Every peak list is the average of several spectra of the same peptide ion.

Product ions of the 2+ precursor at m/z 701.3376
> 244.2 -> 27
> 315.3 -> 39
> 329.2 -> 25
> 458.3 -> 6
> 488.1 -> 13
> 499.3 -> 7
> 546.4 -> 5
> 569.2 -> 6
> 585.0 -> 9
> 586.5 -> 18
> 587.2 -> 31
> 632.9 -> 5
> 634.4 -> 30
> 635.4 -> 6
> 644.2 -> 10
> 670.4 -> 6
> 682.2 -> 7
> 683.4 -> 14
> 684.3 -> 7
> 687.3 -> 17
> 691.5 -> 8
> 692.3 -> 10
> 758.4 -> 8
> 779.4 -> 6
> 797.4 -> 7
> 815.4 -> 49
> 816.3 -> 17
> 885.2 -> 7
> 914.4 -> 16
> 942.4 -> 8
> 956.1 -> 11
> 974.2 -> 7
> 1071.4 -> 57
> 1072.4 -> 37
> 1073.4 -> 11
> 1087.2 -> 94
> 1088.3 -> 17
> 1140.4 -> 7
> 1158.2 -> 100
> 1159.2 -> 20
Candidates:
1) C[Pyro-carbamidomethyl]TGGEVGATSALAPK: high
Modified residues: cyclised carbamidomethylation on C1 | Protein: Large ribosomal subunit protein uL11 (Rpl12, P23358) | Residues whose order the peaks leave open: C1-E5, P14-K15
Assignments: 1158.2 = b13, 1087.2 = b12, 815.4 = y9, 315.3 = y3, 587.2 = b6, 244.2 = y2, 1159.2 = b13 isotope, 586.5 = y6, 1088.3 = b12 isotope, 687.3 = y7, 914.4 = y10, 488.1 = b5, 692.3 = precursor-H2O++, 644.2 = b7, 758.4 = y8, 499.3 = y5, 974.2 = b11, 797.4 = y9-H2O, 1140.4 = b13-H2O, 885.2 = b10-H2O, 670.4 = y7-NH3

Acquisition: This one is from Rattus norvegicus. Fragmented using CID. The fragment scans are low resolution (about ±0.5 m/z).